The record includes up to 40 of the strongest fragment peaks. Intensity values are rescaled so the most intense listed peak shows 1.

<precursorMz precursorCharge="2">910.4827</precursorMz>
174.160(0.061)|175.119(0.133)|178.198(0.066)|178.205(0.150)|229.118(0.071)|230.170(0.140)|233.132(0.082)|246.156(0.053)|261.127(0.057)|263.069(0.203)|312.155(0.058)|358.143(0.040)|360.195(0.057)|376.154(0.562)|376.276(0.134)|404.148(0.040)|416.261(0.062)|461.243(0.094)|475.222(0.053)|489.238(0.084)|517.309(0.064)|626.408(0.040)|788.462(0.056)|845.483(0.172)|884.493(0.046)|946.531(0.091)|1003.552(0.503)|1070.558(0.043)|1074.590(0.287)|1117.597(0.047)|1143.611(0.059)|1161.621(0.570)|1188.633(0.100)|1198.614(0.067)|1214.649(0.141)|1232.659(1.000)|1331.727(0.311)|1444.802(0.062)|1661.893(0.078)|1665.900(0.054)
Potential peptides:
  LDM(ox)LVASAGTGGTITGIAR (confident, 99%)
Modifications: oxidation on M3
Formula: C76H134N22O27S
Precursor mass error: -0.1 ppm
Explained intensity: 82%
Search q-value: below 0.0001
From protein: Cystathionine beta-synthase (Cbs, Q91WT9)
Location: 245-263
Ion assignments: 175.12 y1; 246.16 y2; 416.26 y4; 517.31 y5; 788.46 y8; 845.48 y9; 946.53 y10; 1003.55 y11; 1074.59 y12; 1161.62 y13; 1232.66 y14; 1331.73 y15; 1444.80 y16; 229.12 b2; 376.15 b3; 489.24 b4; 1143.61 y13-H2O; 1214.65 y14-H2O; 312.16 b3-CH4SO; 358.14 b3-H2O; 461.24 a4; 233.13 internal M(ox)L-CO; 261.13 internal M(ox)L; 263.07 internal DM(ox); 360.20 internal M(ox)LV; 475.22 internal DM(ox)LV

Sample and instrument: Organism: Mus musculus. Sample details: run type: fraction series; material: liver; genotype: Hlcs floxed; time: 24 h fasted; tmt mix: eGFP-injected control and iCre-injected Hlcs liver knockout; fraction: 17. The digesting enzyme was trypsin. Spectra were recorded on Orbitrap Fusion Lumos using HCD fragmentation.